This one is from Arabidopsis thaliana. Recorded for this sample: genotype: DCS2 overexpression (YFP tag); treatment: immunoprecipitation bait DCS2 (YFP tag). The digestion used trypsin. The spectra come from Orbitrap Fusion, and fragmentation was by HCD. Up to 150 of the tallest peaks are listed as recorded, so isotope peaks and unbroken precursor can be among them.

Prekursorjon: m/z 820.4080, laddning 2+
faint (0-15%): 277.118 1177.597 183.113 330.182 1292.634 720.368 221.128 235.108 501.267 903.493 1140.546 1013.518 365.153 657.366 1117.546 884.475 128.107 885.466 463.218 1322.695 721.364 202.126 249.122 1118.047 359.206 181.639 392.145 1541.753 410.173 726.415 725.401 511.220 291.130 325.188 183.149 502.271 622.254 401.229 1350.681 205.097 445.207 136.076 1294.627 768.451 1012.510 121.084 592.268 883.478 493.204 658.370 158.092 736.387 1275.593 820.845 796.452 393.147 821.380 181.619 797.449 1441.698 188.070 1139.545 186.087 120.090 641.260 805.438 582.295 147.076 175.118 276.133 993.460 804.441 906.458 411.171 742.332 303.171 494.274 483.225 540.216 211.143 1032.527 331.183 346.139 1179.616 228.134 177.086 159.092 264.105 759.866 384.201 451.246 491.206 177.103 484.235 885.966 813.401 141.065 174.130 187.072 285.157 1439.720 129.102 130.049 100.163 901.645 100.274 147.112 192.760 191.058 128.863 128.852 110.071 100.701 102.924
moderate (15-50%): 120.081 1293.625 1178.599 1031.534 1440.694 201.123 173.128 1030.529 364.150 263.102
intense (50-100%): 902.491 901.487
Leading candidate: VTFDFEPFRPINAS
Conf.: 99%
PTMs: none | Molecular formula: C77H110N18O22 | Precursor mass error: -1.7 ppm | Matched intensity: 42% | Bond coverage: 10 of 13 | Taxon: Arabidopsis thaliana
What each peak is: imm(F) (120.08) | imm(F) M+1 (121.08) | a2 (173.13) | a2 M+1 (174.13) | y2 (177.09) | b2-H2O (183.11) | b2 (201.12) | b2 M+1 (202.13) | y3 (291.13) | PIN internal (325.19) | b3-H2O (330.18) | b3-H2O M+1 (331.18) | TFD-H2O internal (346.14) | TFD internal (364.15) | TFD internal M+1 (365.15) | DFE internal (392.15) | PFR internal (401.23) | FDF internal (410.17) | b4-H2O (445.21) | y8²⁺ (451.25) | b4 (463.22) | y5 (501.27) | y5 M+1 (502.27) | TFDF internal (511.22) | y6 (657.37) | y6 M+1 (658.37) | y7 (804.44) | y8-H2O (883.48) | y8 (901.49) | y9-H2O (1012.51) | y9 (1030.53) | y9 M+1 (1031.53) | b9 (1139.55) | y10 (1177.60) | y11-NH3 (1275.59) | y11 (1292.63)